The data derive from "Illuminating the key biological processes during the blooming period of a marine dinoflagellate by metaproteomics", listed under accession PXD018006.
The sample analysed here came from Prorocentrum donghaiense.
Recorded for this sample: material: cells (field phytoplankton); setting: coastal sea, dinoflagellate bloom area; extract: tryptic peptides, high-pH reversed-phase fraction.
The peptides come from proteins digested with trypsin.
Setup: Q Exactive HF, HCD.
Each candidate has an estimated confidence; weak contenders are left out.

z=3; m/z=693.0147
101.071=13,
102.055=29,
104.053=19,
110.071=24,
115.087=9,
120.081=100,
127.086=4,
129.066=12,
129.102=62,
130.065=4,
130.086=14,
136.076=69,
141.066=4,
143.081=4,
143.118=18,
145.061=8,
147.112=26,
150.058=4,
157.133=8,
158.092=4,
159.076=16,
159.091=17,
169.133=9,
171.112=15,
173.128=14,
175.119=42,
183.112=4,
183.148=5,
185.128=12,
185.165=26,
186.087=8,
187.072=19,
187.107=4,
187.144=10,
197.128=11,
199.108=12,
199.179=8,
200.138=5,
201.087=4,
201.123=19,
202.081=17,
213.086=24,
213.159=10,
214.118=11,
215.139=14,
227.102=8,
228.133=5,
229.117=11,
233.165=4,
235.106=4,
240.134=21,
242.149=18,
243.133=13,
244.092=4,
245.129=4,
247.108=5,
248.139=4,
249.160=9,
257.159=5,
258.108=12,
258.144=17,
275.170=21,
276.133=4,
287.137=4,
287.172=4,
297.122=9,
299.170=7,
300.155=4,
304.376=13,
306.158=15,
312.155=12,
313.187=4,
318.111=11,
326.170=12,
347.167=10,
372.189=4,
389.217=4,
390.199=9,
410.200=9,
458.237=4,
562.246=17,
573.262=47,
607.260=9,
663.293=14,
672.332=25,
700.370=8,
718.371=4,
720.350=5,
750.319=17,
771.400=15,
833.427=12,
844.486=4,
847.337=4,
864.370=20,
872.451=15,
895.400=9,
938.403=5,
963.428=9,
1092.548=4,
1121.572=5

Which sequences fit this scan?
* AGIANLFGLAGEVNSTGDDQK (0.99)

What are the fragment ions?
- 147.11: y_1
- 275.17: y_2
- 390.20: y_3
- 562.25: y_5
- 663.29: y_6
- 750.32: y_7
- 864.37: y_8
- 963.43: y_9
- 129.07: b_2
- 242.15: b_3
- 313.19: b_4
- 129.10: y_1-H2O
- 130.09: y_1-NH3
- 257.16: y_2-H2O
- 258.14: y_2-NH3
- 372.19: y_3-H2O
- 847.34: y_8-NH3
- 410.20: b_5-NH3
- 101.07: a_2
- 258.11: internal AGE
- 299.17: internal IAN
- 389.22: internal FGLA
- 102.06: E immonium
- 120.08: F immonium

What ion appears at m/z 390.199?
m/z 390.199 corresponds to y_3, i.e. the last 3 residues (DQK), charge 1+.

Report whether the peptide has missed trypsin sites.
No, none.